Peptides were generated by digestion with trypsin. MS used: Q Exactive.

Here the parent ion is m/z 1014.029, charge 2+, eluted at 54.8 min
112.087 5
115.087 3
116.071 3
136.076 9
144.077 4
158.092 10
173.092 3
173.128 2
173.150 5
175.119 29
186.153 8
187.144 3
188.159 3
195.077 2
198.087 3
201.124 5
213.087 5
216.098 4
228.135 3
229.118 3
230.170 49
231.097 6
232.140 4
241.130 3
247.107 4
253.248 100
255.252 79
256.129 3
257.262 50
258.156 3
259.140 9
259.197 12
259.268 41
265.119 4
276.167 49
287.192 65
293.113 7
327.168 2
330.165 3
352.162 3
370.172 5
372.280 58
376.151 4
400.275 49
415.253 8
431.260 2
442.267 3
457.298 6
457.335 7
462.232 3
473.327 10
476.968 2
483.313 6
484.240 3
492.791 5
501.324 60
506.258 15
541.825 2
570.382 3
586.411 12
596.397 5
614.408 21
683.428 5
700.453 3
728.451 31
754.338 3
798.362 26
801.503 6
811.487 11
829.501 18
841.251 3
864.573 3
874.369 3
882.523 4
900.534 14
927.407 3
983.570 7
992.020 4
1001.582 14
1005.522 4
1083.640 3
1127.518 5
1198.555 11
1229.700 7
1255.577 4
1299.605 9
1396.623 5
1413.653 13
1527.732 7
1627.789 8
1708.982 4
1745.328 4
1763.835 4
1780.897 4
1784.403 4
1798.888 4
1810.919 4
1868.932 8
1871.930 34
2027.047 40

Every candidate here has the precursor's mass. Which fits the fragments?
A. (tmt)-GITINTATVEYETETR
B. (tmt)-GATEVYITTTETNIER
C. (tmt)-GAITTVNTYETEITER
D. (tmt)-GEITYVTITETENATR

Answer: A
Matched fragment ions of the b and y series: 19 for A, 2 for B, 3 for C and 3 for D.

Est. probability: 99%
Fragment matches:
287.192 b1
501.324 b3
372.280 a2
276.167 y2
400.275 b2
230.170 whole tag
2027.047 p
728.451 b5
175.119 y1
798.362 y6
614.408 b4
829.501 b6
506.258 y4
1001.582 b8
900.534 b7
1413.653 y12
259.197 a1
586.411 a4
811.487 b6-H2O
1198.555 y10
473.327 a3
158.092 y1-NH3
1299.605 y11
136.076 Y immonium
259.140 y2-NH3
1627.789 y14
1229.700 b10
293.113 internal-EY
983.570 b8-H2O
483.313 b3-H2O
801.503 a6
231.097 internal-ET
1396.623 y12-NH3
201.124 internal-TV
112.087 R-NH3 immonium
213.087 internal-ET-H2O
1127.518 y9
596.397 b4-H2O
882.523 b7-H2O
1005.522 p-NH3 2+
265.119 internal-EY-CO
216.098 internal-NT
330.165 internal-TVE
700.453 a5
198.087 internal-NT-H2O
229.118 internal-VE
442.267 internal-ITIN
927.407 y7
173.092 internal-TA
228.135 internal-IN
258.156 y2-H2O
173.128 internal-TV-CO